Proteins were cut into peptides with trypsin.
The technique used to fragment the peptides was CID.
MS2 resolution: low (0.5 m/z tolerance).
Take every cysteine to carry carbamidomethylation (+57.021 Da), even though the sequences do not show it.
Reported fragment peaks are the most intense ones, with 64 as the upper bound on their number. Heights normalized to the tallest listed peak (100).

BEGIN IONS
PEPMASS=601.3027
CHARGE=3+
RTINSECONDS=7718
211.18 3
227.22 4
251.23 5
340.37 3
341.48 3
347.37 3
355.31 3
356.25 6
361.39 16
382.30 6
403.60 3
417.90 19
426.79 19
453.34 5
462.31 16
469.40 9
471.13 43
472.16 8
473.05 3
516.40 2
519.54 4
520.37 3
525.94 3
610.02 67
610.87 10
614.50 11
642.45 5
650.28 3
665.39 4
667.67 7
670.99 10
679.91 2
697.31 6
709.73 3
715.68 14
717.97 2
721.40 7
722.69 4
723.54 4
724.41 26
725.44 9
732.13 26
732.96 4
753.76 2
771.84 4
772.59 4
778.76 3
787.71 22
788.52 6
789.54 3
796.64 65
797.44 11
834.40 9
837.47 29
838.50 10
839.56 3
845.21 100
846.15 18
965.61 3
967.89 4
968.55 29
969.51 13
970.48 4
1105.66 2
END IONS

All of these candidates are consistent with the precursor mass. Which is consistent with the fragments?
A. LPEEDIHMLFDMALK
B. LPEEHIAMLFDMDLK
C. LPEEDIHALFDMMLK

Chosen: A (LPEEDIHMLFDMALK).

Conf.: very high
Ion assignments: 462.31 [y4]; 724.41 [y6]; 837.47 [y7]; 968.55 [y8]; 1105.66 [y9]; 610.02 [y10++]; 732.13 [y12++]; 796.64 [y13++]; 845.21 [y14++]; 211.18 [b2]; 340.37 [b3]; 469.40 [b4]; 697.31 [b6]; 834.40 [b7]; 417.90 [b7++]; 965.61 [b8]; 670.99 [b11++]; 771.84 [b13++]; 725.44 [y6 13C]; 838.50 [y7 13C]; 969.51 [y8 13C]